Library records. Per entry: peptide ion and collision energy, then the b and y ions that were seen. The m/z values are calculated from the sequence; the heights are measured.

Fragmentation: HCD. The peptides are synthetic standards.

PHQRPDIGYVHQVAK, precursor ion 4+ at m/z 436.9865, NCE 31
1) 549.962[100.0] y14^3
2) 476.909[60.2] b12^3
3) 235.119[57.2] b2
4) 532.767[53.9] b9^2
5) 504.276[50.2] y13^3
6) 147.113[44.6] y1
7) 582.336[43.6] y5
8) 451.236[40.8] b8^2
9) 218.150[34.3] y2
10) 291.672[30.6] y5^2
11) 445.277[27.3] y4
12) 650.831[23.8] b11^2
13) 519.279[19.1] b4
14) 366.183[18.6] b6^2
15) 317.218[18.2] y3
16) 434.223[15.3] b11^3
17) 901.464[15.0] b8
18) 901.489[15.0] y8
19) 509.932[13.6] b13^3
20) 533.611[11.2] b14^3
21) 1064.527[10.0] b9
22) 681.404[8.6] y6
23) 755.910[8.2] y13^2
24) 260.143[8.0] b4^2
25) 1163.596[7.7] b10
26) 507.790[7.2] y9^2
27) 341.206[7.2] y6^2
28) 422.725[6.4] b7^2
29) 422.737[6.4] y7^2
30) 461.589[4.9] y12^3
31) 691.881[3.8] y12^2
32) 363.178[3.4] b3
33) 409.556[3.3] y11^3
34) 714.860[3.1] b12^2
35) 731.358[2.4] b6
36) 844.442[2.3] b7
37) 844.468[2.3] y7
38) 159.113[1.1] y3^2

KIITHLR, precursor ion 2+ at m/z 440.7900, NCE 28
1) 355.270[100.0] b3
2) 639.394[96.7] y5
3) 242.186[89.4] b2
4) 175.119[64.4] y1
5) 752.478[48.4] y6
6) 425.262[13.1] y3
7) 706.461[10.4] b6
8) 376.742[8.7] y6^2

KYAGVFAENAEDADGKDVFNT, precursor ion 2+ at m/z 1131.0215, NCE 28
1) 891.402[100.0] b17^2
2) 940.937[92.4] b18^2
3) 519.293[75.3] b5
4) 780.389[60.0] y7
5) 1014.471[59.6] b19^2
6) 1071.492[50.2] b20^2
7) 666.361[47.1] b6
8) 866.441[45.1] b8
9) 737.398[38.2] b7
10) 966.453[33.2] y9
11) 1295.590[27.2] b12
12) 895.416[24.3] y8
13) 1481.654[22.7] b14
14) 980.484[19.0] b9
15) 1051.521[18.9] b10
16) 1366.627[17.5] b13
17) 1081.480[16.1] y10
18) 234.108[14.8] y2
19) 292.166[14.6] b2
20) 363.203[14.4] b3
21) 381.177[13.2] y3
22) 1281.559[12.9] y12
23) 723.367[11.8] y6
24) 1210.522[10.2] y11

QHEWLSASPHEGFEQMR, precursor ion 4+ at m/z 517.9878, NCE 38
1) 175.119[100.0] y1
2) 896.393[90.2] y7
3) 517.230[86.9] y8^2
4) 767.350[82.8] y6
5) 395.167[56.8] b3
6) 1033.452[28.6] y8
7) 434.218[25.7] y3
8) 565.756[24.5] y9^2
9) 266.125[22.9] b2
10) 1130.505[21.2] y9
11) 609.272[9.5] y10^2
12) 306.159[7.0] y2

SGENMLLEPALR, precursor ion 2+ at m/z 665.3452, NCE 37
1) 175.119[100.0] y1
2) 456.293[85.5] y4
3) 698.420[73.0] y6
4) 811.504[60.1] y7
5) 585.336[33.6] y5
6) 942.544[17.1] y8
7) 388.146[11.8] b4
8) 1056.587[11.6] y9
9) 274.103[11.4] b3
10) 145.061[11.3] b2
11) 519.187[9.7] b5
12) 288.203[3.1] y2
13) 632.271[2.2] b6
14) 359.240[1.6] y3
15) 1185.630[1.1] y10

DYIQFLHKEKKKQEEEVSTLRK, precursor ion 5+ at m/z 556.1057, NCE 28
1) 753.094[100.0] y18^3
2) 279.098[92.4] b2
3) 604.378[80.2] y5
4) 795.780[35.5] y19^3
5) 666.376[31.9] y16^3
6) 517.346[30.4] y4
7) 704.071[19.9] y17^3
8) 352.227[19.5] y6^2
9) 302.692[19.3] y5^2
10) 534.977[17.4] y13^3
11) 416.298[16.0] y3
12) 692.025[15.6] b16^3
13) 620.690[14.1] y15^3
14) 703.446[11.9] y6
15) 147.113[9.7] y1
16) 673.867[9.3] y11^2
17) 725.048[8.5] b17^3
18) 392.182[7.9] b3
19) 577.992[7.9] y14^3
20) 259.176[7.0] y4^2
21) 609.820[5.0] y10^2
22) 492.279[3.8] y12^3
23) 416.748[3.7] y7^2
24) 481.269[3.5] y8^2

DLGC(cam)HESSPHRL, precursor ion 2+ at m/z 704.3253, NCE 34
1) 696.379[100.0] y6
2) 825.421[97.8] y7
3) 590.270[88.9] y10^2
4) 646.812[78.0] y11^2
5) 481.744[72.4] y8^2
6) 522.315[67.4] y4
7) 962.480[58.3] y8
8) 561.759[44.7] y9^2
9) 638.778[33.5] b11^2
10) 712.272[31.9] b6
11) 609.347[29.9] y5
12) 1179.532[29.6] y10
13) 229.118[25.9] b2
14) 288.203[23.1] y2
15) 583.229[20.6] b5
16) 286.140[18.2] b3
17) 886.336[15.8] b8
18) 799.304[15.0] b7
19) 446.170[10.1] b4

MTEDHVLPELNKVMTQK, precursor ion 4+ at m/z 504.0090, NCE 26
1) 627.996[100.0] y16^3
2) 594.314[39.7] y15^3
3) 594.326[39.7] y10^2
4) 650.868[9.6] y11^2
5) 606.328[7.4] y5
6) 507.260[5.7] y4
7) 551.299[5.6] y14^3
8) 713.292[5.0] b6
9) 357.150[4.4] b6^2
10) 396.553[4.4] y10^3
11) 147.113[4.3] y1
12) 700.403[4.1] y12^2
13) 233.095[3.7] b2
14) 614.224[3.7] b5
15) 481.279[3.6] y8^2
16) 512.957[3.4] y13^3
17) 622.974[3.1] b16^3
18) 848.466[2.5] y7
19) 307.616[2.1] b5^2
20) 376.219[1.9] y3
21) 734.423[1.8] y6
22) 424.737[1.7] y7^2
23) 768.932[1.6] y13^2
24) 961.550[1.6] y8
25) 413.692[1.6] b7^2
26) 1052.472[0.9] b9
27) 434.248[0.7] y11^3
28) 545.800[0.7] y9^2

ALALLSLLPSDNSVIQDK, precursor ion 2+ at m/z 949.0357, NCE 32
1) 1102.537[100.0] y10
2) 369.250[43.3] b4
3) 482.334[26.3] b5
4) 503.282[15.6] y4
5) 185.128[14.7] b2
6) 1215.622[14.4] y11
7) 1415.738[12.9] y13
8) 256.166[10.2] b3
9) 569.366[9.7] b6
10) 803.426[6.7] y7
11) 390.198[6.1] y3
12) 602.351[5.7] y5
13) 682.450[5.2] b7
14) 262.140[4.9] y2
15) 689.383[4.8] y6
16) 1528.822[4.0] y14
17) 1005.485[3.9] y9
18) 551.772[2.7] y10^2
19) 918.453[2.1] y8

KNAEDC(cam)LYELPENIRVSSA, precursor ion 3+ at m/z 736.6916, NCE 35
1) 972.511[100.0] y9
2) 486.759[33.4] y9^2
3) 831.367[30.6] b7
4) 746.416[23.4] y7
5) 1123.472[18.8] b9
6) 875.458[17.9] y8
7) 718.282[13.1] b6
8) 994.430[9.2] b8
9) 519.289[8.4] y5
10) 1085.595[7.3] y10
11) 177.087[7.1] y2
12) 632.373[6.3] y6
13) 558.252[6.1] b5
14) 1236.557[5.1] b10
15) 443.225[4.9] b4
16) 1214.638[4.6] y11
17) 543.301[3.0] y10^2
18) 416.187[2.7] b7^2
19) 497.719[2.3] b8^2
20) 314.182[2.0] b3
21) 359.645[1.7] b6^2
22) 1377.701[1.3] y12
23) 264.119[1.3] y3
24) 562.240[1.3] b9^2